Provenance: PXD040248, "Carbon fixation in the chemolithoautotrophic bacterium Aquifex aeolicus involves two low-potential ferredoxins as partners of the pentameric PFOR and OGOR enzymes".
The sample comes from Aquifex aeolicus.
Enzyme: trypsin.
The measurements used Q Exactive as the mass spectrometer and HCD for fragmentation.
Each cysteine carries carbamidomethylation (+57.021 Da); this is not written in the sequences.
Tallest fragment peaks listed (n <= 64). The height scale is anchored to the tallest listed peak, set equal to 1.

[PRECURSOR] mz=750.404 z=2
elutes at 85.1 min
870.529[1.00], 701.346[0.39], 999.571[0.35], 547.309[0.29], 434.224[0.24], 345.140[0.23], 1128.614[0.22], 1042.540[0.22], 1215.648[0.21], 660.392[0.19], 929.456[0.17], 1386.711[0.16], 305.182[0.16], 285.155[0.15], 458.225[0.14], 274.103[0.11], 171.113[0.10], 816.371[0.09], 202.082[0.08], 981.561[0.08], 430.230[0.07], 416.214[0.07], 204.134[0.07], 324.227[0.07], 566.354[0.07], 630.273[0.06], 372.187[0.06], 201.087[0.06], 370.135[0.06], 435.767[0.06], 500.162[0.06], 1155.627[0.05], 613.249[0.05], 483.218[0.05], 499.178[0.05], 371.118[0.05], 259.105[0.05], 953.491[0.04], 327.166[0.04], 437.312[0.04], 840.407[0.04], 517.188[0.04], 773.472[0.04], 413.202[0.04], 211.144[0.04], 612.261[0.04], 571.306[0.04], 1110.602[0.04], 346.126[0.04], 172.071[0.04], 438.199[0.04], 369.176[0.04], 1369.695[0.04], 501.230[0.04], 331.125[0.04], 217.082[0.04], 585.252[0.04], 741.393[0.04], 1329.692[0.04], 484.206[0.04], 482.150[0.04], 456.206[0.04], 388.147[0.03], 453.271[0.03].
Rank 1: IGNSEEPIIIETGK, very strong
Modified residues: none; Molecular formula: C65H110N16O24; Matched intensity: 68%; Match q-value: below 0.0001; Protein: Polyribonucleotide nucleotidyltransferase (pnp, O66593); Protein positions: 9-22; Neutral mass: 1498.793 Da; Order not fixed by the main ion series: G13-K14
Ion assignments: {"204.134": "y(2)", "305.182": "y(3)", "434.224": "y(4)", "547.309": "y(5)", "660.392": "y(6)", "773.472": "y(7)", "870.529": "y(8)", "435.767": "y(8)++", "999.571": "y(9)", "1128.614": "y(10)", "1215.648": "y(11)", "1329.692": "y(12)", "1386.711": "y(13)", "171.113": "b(2)", "285.155": "b(3)", "372.187": "b(4)", "501.230": "b(5)", "630.273": "b(6)", "840.407": "b(8)", "953.491": "b(9)", "416.214": "y(4)-H2O", "981.561": "y(9)-H2O", "1110.602": "y(10)-H2O", "1369.695": "y(13)-NH3", "483.218": "b(5)-H2O", "484.206": "b(5)-NH3", "612.261": "b(6)-H2O", "613.249": "b(6)-NH3", "741.393": "prec-H2O++", "172.071": "int. GN", "202.082": "int. NS", "211.144": "int. PI", "217.082": "int. SE", "259.105": "int. GNS", "324.227": "int. PII", "331.125": "int. NSE", "346.126": "int. SEE", "388.147": "int. GNSE", "437.312": "int. PIII", "453.271": "int. EPII", "566.354": "int. PIIIE"}